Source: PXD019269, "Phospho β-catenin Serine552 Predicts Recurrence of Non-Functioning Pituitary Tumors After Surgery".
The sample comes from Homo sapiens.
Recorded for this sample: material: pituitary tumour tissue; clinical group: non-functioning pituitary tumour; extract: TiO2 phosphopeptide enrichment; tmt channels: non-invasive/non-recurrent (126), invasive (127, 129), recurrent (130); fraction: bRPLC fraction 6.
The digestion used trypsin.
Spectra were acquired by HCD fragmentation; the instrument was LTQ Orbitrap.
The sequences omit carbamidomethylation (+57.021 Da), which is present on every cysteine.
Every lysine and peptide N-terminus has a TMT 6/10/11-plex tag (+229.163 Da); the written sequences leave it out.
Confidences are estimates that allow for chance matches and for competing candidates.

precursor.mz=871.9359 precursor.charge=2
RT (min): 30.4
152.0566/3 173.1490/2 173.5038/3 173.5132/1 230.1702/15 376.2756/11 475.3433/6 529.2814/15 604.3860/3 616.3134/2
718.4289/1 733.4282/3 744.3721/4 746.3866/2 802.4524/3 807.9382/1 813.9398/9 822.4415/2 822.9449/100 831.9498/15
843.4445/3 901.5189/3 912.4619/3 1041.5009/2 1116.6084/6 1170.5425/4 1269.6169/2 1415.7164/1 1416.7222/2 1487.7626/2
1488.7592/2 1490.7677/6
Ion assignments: 230.17: cleaved tag; 376.28: y1; 475.34: y2; 529.28: b3; 604.39: y3; 616.31: b4; 733.43: y4; 744.37: b5; 802.45: y5-H3PO4; 822.94: parent-H3PO4 2+; 843.44: b6; 901.52: y6-H3PO4; 912.46: b7-H3PO4; 1041.50: b8-H3PO4; 1116.61: y8-H3PO4; 1170.54: b9-H3PO4; 1269.62: b10-H3PO4
Sequence: PSDSQVS[Phospho]EEVK (prob. 99%)
Modifications: phosphorylation on S7
Theoretical neutral mass: 1741.8541 Da
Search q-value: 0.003
Protein's organism: Homo sapiens
Neutral mass: 1741.857 Da
Specificity: one end was not made by the enzyme
Residues whose order the peaks leave open: P1-D3